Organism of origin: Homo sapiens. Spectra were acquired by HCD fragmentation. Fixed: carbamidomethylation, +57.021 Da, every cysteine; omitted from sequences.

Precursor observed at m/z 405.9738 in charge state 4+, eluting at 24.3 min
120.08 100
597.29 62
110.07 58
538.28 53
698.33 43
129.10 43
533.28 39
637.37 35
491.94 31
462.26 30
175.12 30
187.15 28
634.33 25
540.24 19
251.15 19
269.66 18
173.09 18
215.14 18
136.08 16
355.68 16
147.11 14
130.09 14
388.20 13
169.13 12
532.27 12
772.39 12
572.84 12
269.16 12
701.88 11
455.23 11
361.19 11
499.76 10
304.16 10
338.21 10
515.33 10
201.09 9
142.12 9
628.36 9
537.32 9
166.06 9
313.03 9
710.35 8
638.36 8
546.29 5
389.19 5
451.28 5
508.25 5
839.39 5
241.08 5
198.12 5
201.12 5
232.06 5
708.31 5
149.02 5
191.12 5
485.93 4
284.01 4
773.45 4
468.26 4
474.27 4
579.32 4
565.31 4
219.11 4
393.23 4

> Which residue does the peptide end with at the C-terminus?
Aspartate (D)

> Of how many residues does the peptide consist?
It has 13 residues.

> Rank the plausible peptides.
{"FAEEDKKLKERID": "99%"}

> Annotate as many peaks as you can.
532.27 = y4; 773.45 = y6 +LK; 451.28 = y7^2+ +K; 515.33 = y8^2+ +K; 572.84 = y9^2+ +D; 637.37 = y10^2+ +E; 701.88 = y11^2+ +E; 468.26 = y11^3+; 491.94 = y12^3+ +A; 219.11 = b2 +FA; 628.36 = y10-18^2+; 191.12 = a2; 120.08 = Imm-F